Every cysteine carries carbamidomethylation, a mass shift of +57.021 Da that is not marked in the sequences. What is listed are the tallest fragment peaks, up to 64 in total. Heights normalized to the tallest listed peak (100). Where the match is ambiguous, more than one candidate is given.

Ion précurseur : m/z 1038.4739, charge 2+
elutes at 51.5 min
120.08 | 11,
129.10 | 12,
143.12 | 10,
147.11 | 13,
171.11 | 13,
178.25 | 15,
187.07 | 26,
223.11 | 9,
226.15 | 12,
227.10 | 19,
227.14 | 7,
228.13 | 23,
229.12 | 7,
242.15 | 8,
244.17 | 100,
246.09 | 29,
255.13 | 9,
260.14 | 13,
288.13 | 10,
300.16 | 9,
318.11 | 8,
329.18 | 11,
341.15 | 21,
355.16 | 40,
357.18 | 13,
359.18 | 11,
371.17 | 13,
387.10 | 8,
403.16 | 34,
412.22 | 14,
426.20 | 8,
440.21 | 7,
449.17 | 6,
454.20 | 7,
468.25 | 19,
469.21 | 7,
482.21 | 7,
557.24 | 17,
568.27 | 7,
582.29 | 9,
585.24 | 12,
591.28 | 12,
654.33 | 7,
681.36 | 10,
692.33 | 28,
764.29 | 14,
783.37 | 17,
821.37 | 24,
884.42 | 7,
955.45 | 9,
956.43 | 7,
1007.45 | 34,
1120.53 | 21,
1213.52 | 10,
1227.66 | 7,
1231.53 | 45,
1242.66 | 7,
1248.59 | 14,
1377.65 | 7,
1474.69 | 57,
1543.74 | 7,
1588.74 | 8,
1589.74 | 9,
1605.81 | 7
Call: GLGEMNPEQLWETTMDPK
Probability correct: 0.99
Competing matches: none
Molecular formula: C89H138N22O31S2 | Precursor mass error: -0.4 ppm | Share of listed intensity explained: 66% | Cleavages seen: 14 of 17 | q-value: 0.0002 | Taxon: Prevotella intermedia | Precursor neutral mass: 2074.933 Da | Residues the ladder does not order: G1-L2, T14-D16
Peak identities: 129.10 is y1-H2O, 143.12 is a2, 147.11 is y1, 171.11 is b2, 187.07 is internal-GE, 226.15 is y2-H2O, 227.10 is internal-PE, 227.14 is y2-NH3, 228.13 is b3, 242.15 is internal-QL, 244.17 is y2, 246.09 is internal-MN, 300.16 is internal-LGE, 318.11 is internal-GEM, 329.18 is a4, 341.15 is internal-NPE, 355.16 is internal-PEQ, 357.18 is b4, 449.17 is internal-TTMD, 468.25 is internal-PEQL, 469.21 is internal-NPEQ, 585.24 is b6-NH3, 591.28 is y5, 654.33 is internal-PEQLW, 692.33 is y6, 783.37 is internal-PEQLWE, 821.37 is y7, 1007.45 is y8, 1120.53 is y9, 1248.59 is y10, 1377.65 is y11, 1474.69 is y12, 1588.74 is y13, 1589.74 is y13 iso1

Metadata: Sample species: Prevotella intermedia ATCC 25611 = DSM 20706. Experimental condition: strain: ATCC 25611. Proteins were subjected to digestion with trypsin. MS instrument: Orbitrap Fusion Lumos | fragmentation: HCD.